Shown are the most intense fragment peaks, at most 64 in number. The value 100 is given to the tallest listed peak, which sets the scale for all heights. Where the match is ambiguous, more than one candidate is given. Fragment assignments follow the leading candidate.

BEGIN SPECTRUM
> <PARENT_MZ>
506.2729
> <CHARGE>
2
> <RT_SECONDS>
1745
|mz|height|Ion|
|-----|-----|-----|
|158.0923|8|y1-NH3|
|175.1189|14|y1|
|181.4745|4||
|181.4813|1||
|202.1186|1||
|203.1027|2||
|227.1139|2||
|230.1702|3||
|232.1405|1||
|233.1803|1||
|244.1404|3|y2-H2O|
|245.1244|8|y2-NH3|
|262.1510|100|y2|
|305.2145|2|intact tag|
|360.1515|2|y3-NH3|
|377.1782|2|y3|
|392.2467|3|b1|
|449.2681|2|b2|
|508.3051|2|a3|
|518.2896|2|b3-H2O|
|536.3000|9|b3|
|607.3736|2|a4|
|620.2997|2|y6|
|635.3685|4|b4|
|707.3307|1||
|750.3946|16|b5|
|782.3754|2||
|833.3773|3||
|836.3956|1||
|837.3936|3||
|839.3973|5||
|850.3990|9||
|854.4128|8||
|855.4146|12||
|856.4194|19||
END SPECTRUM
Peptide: (tmtpro)-SGSVDSR
Assignment confidence: 0.99
Calculated monoisotopic mass: 1010.5317 Da; Precursor mass error: -0.5 ppm; Observed mass: 1010.531 Da; Order not shown by the fragments: none

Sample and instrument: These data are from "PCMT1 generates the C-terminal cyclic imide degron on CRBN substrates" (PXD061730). The study covers Homo sapiens and Mus musculus. Conditions of this sample: run type: fraction series; material: hippocampus; tmt channels: wild type and Crbn knockout mice (4 each); fraction: 7. The digesting enzyme was trypsin. Recorded with HCD fragmentation (instrument: Orbitrap Eclipse).